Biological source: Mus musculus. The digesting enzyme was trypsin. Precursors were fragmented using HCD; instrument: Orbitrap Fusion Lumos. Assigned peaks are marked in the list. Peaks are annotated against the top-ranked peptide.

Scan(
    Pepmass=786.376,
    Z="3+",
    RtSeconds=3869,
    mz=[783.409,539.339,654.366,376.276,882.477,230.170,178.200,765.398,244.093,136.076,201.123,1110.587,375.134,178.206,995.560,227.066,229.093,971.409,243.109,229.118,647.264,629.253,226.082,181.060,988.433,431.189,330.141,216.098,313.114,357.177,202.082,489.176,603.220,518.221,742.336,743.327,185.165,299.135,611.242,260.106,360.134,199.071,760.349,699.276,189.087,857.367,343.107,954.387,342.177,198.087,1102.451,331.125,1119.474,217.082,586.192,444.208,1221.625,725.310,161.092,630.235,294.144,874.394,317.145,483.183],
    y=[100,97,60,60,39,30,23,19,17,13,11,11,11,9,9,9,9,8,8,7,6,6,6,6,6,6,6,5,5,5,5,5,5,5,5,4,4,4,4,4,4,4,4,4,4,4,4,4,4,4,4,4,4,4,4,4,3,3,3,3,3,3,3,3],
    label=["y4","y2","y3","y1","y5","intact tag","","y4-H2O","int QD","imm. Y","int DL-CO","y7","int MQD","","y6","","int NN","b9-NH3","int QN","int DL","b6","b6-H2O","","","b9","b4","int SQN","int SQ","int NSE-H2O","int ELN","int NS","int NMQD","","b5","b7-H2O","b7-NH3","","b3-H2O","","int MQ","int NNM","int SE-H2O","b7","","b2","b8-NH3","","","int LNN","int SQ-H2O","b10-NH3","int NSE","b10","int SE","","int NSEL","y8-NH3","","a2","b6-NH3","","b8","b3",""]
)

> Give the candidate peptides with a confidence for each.
1. TSQNSELNNMQDLVEDYK[TMT6plex]	0.99

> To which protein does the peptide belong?
Keratin, type II cytoskeletal 2 epidermal (KRT2, P35908, Homo sapiens), residues 248 to 265.

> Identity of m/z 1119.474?
Assignment for m/z 1119.474: b10, i.e. the first 10 residues (TSQNSELNNM), charge 1+.

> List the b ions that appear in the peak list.
b2, b3, b4, b5, b6, b7, b8, b9 and b10.